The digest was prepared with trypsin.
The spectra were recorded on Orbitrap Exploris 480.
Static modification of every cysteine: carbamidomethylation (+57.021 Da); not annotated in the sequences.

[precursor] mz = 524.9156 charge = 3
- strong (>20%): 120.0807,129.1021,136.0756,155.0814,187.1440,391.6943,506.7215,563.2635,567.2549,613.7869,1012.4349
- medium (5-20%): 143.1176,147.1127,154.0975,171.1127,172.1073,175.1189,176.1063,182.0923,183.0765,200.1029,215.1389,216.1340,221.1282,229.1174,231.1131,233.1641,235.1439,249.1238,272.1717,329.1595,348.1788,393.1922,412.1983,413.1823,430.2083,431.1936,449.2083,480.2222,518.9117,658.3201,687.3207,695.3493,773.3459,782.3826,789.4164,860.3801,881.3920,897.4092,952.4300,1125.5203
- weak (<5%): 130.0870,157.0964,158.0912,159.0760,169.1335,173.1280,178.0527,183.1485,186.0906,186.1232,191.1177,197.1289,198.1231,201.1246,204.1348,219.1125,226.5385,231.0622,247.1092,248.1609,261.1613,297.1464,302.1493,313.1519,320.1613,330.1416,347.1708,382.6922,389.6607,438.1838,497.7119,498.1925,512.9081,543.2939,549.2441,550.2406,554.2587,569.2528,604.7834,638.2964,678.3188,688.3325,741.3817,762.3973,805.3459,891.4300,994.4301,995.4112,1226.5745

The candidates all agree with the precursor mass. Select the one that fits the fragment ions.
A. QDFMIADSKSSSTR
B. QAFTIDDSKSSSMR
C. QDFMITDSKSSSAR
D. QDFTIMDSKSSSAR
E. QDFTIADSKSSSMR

Candidate B.

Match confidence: 99%
Explained peaks: F immonium 120.0807, y1-NH3 158.0912, a2 172.1073, y1 175.1189, b2-H2O 182.0923, b2-NH3 183.0765, internal TI-CO 187.1440, internal AF-CO 191.1177, internal TI-H2O 197.1289, internal SK-H2O 198.1231, b2 200.1029, internal ID-CO 201.1246, internal TI 215.1389, internal SK 216.1340, internal AF 219.1125, internal FT-CO 221.1282, internal ID 229.1174, internal DD 231.0622, internal FT-H2O 231.1131, internal FT 249.1238, internal AFT-H2O 302.1493, internal AFT 320.1613, b3-H2O 329.1595, b3-NH3 330.1416, b3 347.1708, y6++ 348.1788, y7-H2O++ 382.6922, y7++ 391.6943, y3 393.1922, b4-H2O 430.2083, b4-NH3 431.1936, y8++ 449.2083, y4 480.2222, y9-H2O++ 497.7119, y9++ 506.7215, precursor-H2O+++ 518.9117, b5-H2O 543.2939, y5-H2O 549.2441, y10-H2O++ 554.2587, y10++ 563.2635, y5 567.2549, y11-H2O++ 604.7834, y11++ 613.7869, b6-H2O 658.3201, y6-NH3 678.3188, y12++ 687.3207, y6 695.3493, b7-H2O 773.3459, y7 782.3826, b8-H2O 860.3801, y8 897.4092, y9-H2O 994.4301, y9-NH3 995.4112, y9 1012.4349, y10 1125.5203, y11 1226.5745